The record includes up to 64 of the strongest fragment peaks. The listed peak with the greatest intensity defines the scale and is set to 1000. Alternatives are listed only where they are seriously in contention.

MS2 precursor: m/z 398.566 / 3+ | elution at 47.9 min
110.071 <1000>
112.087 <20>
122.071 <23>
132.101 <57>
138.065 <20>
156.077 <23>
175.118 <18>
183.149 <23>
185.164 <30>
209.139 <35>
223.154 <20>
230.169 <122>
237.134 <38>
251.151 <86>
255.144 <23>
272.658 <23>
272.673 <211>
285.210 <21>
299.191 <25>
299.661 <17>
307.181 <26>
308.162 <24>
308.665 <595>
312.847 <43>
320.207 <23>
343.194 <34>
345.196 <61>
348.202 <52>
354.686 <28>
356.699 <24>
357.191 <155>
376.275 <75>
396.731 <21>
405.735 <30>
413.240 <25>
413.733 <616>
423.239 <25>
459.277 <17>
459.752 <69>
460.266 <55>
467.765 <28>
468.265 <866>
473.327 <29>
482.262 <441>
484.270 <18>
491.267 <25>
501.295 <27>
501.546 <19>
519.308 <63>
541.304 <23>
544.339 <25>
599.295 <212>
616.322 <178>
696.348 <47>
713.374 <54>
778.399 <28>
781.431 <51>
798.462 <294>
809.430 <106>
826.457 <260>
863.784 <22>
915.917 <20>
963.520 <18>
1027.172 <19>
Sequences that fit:
- [+229.1629]-DRDPLHVI: 0.99
Modifications: a TMT 6/10/11-plex tag on the N-terminus; Formula: C50[13C]4H89N14[15N]O15; Explained intensity: 67%; Cleavages seen: 7 of 7; Protein: NIF3-like protein 1 (NIF3L1, A0ABI7ZZB8); Protein positions: 369-376
Assignments:
Imm-H 110.071
Imm-R-17 112.087
y1 132.101
int(HV-28) 209.139
cleaved tag 230.169
int(HV) 237.134
b2^2 251.151
b3-18^2 299.661
b3^2 308.665
b1 345.196
int(PLH) 348.202
b4^2 357.191
b5^2 413.733
b6^2 482.262
b2-17 484.270
b2 501.295
b3-17 599.295
b3 616.322
b4-17 696.348
b4 713.374
a5 798.462
b5-17 809.430
b5 826.457
b6 963.520

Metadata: Sample species: Felis catus. Recorded for this sample: material: kidney cortex. The peptides result from digestion with trypsin. Data were collected on Orbitrap Fusion Lumos.